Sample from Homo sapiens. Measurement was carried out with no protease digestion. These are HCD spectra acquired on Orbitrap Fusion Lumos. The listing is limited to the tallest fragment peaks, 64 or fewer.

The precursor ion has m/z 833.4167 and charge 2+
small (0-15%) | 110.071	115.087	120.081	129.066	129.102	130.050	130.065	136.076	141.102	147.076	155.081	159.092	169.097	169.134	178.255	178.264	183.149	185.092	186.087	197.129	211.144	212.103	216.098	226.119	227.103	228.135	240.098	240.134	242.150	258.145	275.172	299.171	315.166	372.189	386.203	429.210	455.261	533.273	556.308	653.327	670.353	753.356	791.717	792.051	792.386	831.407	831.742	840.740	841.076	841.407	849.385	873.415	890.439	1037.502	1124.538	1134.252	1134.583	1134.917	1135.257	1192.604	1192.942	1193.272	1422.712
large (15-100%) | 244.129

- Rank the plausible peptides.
  - GSLQFGYNTGVINAPQ: secure, 99%

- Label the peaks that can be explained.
  147.076  y1
244.129  y2
315.166  y3
429.210  y4
258.145  b3
386.203  b4
533.273  b5
753.356  b7
1124.538  b11
1422.712  b14
129.066  y1-H2O
130.050  y1-NH3
226.119  y2-H2O
227.103  y2-NH3
240.134  b3-H2O
849.385  b8-H2O
141.102  internal AP-CO
169.097  internal AP
186.087  internal NA
216.098  internal NT
228.135  internal IN
242.150  internal LQ
299.171  internal INA
372.189  internal NTGV
120.081  Imm-F
136.076  Imm-Y

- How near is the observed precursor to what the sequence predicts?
  Taking 833.4152 as the calculated m/z, the error equals +1.8 ppm.